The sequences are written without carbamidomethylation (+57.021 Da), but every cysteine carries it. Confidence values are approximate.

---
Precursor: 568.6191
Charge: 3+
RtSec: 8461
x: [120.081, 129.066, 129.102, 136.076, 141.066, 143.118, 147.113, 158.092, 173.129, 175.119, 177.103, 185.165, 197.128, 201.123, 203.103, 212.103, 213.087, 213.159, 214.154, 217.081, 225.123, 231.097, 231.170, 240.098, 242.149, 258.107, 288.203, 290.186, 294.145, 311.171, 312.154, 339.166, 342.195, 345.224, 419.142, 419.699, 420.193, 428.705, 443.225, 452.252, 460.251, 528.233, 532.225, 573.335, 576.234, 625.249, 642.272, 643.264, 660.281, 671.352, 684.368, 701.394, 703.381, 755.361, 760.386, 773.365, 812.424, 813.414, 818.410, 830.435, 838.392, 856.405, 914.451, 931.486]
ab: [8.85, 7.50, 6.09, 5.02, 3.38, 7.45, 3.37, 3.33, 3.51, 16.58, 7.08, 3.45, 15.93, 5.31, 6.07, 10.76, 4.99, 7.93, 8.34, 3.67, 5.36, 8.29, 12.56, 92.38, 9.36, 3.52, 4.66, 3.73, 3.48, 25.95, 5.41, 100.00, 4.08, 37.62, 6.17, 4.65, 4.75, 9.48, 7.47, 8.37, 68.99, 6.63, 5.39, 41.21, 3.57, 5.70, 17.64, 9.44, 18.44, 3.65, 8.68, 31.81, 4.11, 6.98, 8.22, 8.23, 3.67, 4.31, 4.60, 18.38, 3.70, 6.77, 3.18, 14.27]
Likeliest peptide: QLSDTDITEQIN[+0.9840]GLR
How sure: 0.99
Mods: deamidation on N12 | Calculated monoisotopic mass: 1702.8374 Da | Mass error: -1.1 ppm | Matched intensity: 64% | Bonds covered: 10 of 14 | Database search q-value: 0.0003 | Residues whose order the peaks leave open: Q1-L2, S3-D6
Interpreted peaks: 175.119 y1 | 288.203 y2 | 345.224 y3 | 460.251 y4 | 573.335 y5 | 701.394 y6 | 830.435 y7 | 931.486 y8 | 242.149 b2 | 660.281 b6 | 773.365 b7 | 158.092 y1-NH3 | 443.225 y4-NH3 | 684.368 y6-NH3 | 812.424 y7-H2O | 813.414 y7-NH3 | 914.451 y8-NH3 | 225.123 b2-NH3 | 311.171 b3-H2O | 312.154 b3-NH3 | 528.233 b5-NH3 | 642.272 b6-H2O | 755.361 b7-H2O | 856.405 b8-H2O | 214.154 a2 | 173.129 LS-CO internal | 201.123 LS internal | 203.103 TE-CO internal | 213.087 TE-H2O internal | 217.081 DT internal | 231.097 TE internal | 240.098 EQ-H2O internal | 258.107 EQ internal | 419.142 SDTD internal

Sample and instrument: Sample details: organism: Synechococcus; treatment: cyanophage infection. The protein sample was treated with trypsin for digestion. Instrument: Q Exactive; fragmentation: HCD.